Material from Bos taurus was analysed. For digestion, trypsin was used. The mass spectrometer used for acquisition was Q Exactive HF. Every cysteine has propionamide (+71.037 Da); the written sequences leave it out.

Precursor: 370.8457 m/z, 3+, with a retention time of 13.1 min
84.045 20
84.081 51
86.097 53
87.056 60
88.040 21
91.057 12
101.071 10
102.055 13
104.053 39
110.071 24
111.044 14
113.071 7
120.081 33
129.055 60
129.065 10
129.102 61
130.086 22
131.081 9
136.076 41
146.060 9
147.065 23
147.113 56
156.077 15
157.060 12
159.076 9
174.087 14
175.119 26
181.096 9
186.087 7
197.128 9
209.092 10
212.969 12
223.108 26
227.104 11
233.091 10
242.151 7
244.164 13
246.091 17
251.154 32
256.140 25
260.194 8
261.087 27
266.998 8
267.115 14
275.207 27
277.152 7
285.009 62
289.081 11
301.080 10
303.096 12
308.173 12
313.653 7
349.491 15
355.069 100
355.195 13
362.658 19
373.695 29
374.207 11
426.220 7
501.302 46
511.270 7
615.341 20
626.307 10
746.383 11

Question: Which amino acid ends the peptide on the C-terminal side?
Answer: K (lysine).

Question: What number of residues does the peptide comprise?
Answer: Residues: 9.

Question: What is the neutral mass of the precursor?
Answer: 1109.515 Da, the result of (m/z minus 1.00728) times 3.

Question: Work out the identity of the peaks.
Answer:
129.102 y1-H2O
87.056 a1
147.113 y1
84.081 Imm-K-NH3
501.302 y4
136.076 Imm-Y
104.053 Imm-M
251.154 y4++
373.695 y6++
275.207 y2
130.086 y1-NH3
84.045 Imm-E-H2O
615.341 y5
174.087 a2
355.195 int. PEK
102.055 Imm-E
308.173 y5++
746.383 y6
242.151 y4-H2O++

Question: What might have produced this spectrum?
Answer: NSYMNPEKK (99%)

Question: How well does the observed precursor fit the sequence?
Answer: We calculate m/z 370.8465, so the error is -2.0 ppm.

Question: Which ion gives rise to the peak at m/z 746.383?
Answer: At m/z 746.383: y6, corresponding to the last 6 residues (MNPEKK), charge 1+.

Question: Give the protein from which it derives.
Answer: Neprilysin (MME, E1BPL8), residues 738 to 746.

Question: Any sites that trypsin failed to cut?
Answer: After K8; 1 in total.